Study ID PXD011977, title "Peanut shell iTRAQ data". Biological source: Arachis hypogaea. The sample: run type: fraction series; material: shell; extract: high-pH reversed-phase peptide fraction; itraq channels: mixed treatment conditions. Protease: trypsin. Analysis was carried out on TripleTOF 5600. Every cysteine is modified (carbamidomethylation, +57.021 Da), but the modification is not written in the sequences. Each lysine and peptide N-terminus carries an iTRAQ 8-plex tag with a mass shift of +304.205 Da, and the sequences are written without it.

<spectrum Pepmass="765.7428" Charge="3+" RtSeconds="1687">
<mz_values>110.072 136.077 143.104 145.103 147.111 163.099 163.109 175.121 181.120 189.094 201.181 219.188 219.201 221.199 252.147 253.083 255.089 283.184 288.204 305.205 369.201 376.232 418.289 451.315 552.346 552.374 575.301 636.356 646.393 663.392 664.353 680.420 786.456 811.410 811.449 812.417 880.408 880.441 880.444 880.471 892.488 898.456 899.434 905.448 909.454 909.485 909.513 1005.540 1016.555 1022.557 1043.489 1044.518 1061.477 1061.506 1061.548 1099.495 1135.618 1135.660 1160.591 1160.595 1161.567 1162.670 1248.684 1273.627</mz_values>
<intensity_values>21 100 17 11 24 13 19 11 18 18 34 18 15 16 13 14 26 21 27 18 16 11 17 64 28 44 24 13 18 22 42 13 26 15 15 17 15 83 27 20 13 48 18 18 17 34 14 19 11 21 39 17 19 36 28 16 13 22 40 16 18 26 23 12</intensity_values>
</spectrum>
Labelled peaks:
136.077	Y immonium
451.315	y1
552.374	y2
575.301	b4-H2O
636.356	a5
663.392	y3-NH3
664.353	b5
680.420	y3
811.410	b6
880.444	b7-H2O
898.456	b7
909.485	y5
1005.540	y6-NH3
1022.557	y6
1043.489	b8-H2O
1061.506	b8
1135.660	y7
1160.591	b9
Shortlist:
1) GGSSAFSYVLIDNQTK - 0.99
Modified residues: only the fixed ones | Calculated monoisotopic mass: 2294.2368 Da | Precursor mass error: -13.2 ppm | Explained intensity: 41% | Bonds covered: 10 of 15 | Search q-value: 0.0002 | Neutral mass: 2294.207 Da | Order not fixed by the main ion series: G1-A5, D12-N13